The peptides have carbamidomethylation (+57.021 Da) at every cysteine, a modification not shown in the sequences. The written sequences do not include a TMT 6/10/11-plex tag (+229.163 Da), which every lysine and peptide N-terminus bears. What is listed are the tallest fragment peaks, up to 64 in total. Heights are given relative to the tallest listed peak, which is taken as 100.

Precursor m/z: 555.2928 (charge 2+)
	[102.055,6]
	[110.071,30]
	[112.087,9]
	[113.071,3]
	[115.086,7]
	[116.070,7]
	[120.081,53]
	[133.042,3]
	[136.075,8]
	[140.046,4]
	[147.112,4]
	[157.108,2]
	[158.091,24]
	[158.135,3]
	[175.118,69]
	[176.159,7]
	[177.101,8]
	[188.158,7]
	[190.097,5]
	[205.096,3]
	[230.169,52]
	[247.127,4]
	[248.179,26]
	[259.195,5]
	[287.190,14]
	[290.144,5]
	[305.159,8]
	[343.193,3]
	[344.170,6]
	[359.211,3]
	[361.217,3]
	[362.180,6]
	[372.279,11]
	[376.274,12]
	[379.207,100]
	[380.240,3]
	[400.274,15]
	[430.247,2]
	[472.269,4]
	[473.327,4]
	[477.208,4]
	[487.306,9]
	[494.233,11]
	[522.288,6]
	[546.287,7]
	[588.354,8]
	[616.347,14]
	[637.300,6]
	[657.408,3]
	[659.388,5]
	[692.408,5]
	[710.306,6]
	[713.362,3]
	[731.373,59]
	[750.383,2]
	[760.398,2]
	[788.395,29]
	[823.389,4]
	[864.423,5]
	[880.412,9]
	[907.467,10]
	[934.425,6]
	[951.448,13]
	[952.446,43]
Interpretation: GISEDGFR
Confidence: very strong, 99%
Modified residues: only the fixed ones
Error: -0.5 ppm
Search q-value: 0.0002
From protein: HIT domain-containing protein (NEMVEDRAFT_v1g162262, A7RSL2)
Precursor neutral mass: 1108.571 Da
Residues the ladder does not order: none
Labelled peaks: 175.118 -> y1, 379.207 -> y3, 494.233 -> y4, 710.306 -> y6, 823.389 -> y7, 287.190 -> b1, 400.274 -> b2, 487.306 -> b3, 616.347 -> b4, 731.373 -> b5, 788.395 -> b6, 157.108 -> y1-H2O, 158.091 -> y1-NH3, 305.159 -> y2-NH3, 362.180 -> y3-NH3, 477.208 -> y4-NH3, 713.362 -> b5-H2O, 259.195 -> a1, 372.279 -> a2, 588.354 -> a4, 760.398 -> a6, 546.287 -> prec-H2O 2+, 177.101 -> int. GF-CO, 205.096 -> int. GF, 102.055 -> imm E, 112.087 -> imm R-NH3, 120.081 -> imm F, 230.169 -> whole tag

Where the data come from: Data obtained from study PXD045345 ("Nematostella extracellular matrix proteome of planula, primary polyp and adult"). Source organism: Nematostella vectensis. Experimental condition: material: decellularized mesoglea (extracellular matrix). The digest was prepared with trypsin. The mass spectrometer used for acquisition was Q Exactive.